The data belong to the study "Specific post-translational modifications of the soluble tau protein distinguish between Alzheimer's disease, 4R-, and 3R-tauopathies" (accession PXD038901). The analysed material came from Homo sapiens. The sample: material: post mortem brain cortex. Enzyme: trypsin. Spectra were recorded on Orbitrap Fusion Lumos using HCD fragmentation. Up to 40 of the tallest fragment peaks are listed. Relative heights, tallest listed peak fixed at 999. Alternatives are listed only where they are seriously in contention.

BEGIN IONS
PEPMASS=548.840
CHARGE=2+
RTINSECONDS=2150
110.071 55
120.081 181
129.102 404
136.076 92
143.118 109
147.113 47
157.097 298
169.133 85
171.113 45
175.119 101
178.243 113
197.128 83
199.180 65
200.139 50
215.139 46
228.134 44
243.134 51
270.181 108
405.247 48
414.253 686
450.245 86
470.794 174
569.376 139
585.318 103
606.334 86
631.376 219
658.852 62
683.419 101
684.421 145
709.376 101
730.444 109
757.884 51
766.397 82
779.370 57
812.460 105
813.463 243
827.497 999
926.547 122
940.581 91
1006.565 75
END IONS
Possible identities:
- [+43.0058]-ILPVGGIKEK [85%]
PTMs: carbamylation on the N-terminus; Calculated mass: 1095.6652 Da; Source protein: Lon protease homolog, mitochondrial (LONP1, P36776); Protein's organism: Homo sapiens; Precursor neutral mass: 1095.665 Da
Peaks accounted for: y1 (147.11), y6 (631.38), y7 (730.44), y8 (827.50), y8++ (414.25), y9 (940.58), y9++ (470.79), b1 (157.10), b2 (270.18), y8-H2O++ (405.25), a1 (129.10), int GI-CO (143.12), int PV-CO (169.13), int GI (171.11), int PV (197.13), int GGI (228.13)